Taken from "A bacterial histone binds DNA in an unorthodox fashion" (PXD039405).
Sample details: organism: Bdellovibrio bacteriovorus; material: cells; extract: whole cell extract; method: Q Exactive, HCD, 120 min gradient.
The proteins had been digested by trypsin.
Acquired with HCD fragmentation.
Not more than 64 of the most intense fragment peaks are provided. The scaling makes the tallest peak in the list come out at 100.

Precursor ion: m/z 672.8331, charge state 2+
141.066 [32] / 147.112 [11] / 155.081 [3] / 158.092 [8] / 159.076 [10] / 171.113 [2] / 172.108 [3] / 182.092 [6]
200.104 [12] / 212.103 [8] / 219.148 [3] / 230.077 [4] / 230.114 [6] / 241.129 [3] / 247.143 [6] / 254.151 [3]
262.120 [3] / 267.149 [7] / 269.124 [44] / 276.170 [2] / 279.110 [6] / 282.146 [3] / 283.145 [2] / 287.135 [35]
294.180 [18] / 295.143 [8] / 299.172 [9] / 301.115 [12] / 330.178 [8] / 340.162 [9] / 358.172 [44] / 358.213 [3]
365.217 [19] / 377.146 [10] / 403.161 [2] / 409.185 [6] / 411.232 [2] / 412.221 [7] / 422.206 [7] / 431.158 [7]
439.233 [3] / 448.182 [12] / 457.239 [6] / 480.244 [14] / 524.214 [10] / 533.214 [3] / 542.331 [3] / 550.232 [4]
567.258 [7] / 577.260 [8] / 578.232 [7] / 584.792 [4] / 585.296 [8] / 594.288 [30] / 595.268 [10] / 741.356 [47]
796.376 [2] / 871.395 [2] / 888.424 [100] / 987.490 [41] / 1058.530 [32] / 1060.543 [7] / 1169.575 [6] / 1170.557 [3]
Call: GTQAVFFNDAFK (high, 99%)
PTMs: none
Cleavages seen: 10 of 11
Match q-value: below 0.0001
Source protein: uroporphyrinogen decarboxylase (hemE, Q6MHT6)
Residues: 234-245
Organism: Bdellovibrio bacteriovorus
Observed mass: 1343.652 Da
Peak identities:
ion	m/z
y1	147.112
y2	294.180
y3	365.217
y4	480.244
y5	594.288
y6	741.356
y7	888.424
y8	987.490
y9	1058.530
b2	159.076
b3	287.135
b4	358.172
b5	457.239
y2-H2O	276.170
y5-NH3	577.260
y7-NH3	871.395
y10-H2O++	584.792
b2-H2O	141.066
b3-H2O	269.124
b4-H2O	340.162
b5-H2O	439.233
a4	330.178
int. AV	171.113
int. QA-CO	172.108
int. QA	200.104
int. TQ-H2O	212.103
int. VF-CO	219.148
int. ND	230.077
int. TQ	230.114
int. VF	247.143
int. FN	262.120
int. FF-CO	267.149
int. FF	295.143
int. QAV	299.172
int. NDA	301.115
int. FND	377.146
int. FFN	409.185
int. FNDA	448.182
int. FFND	524.214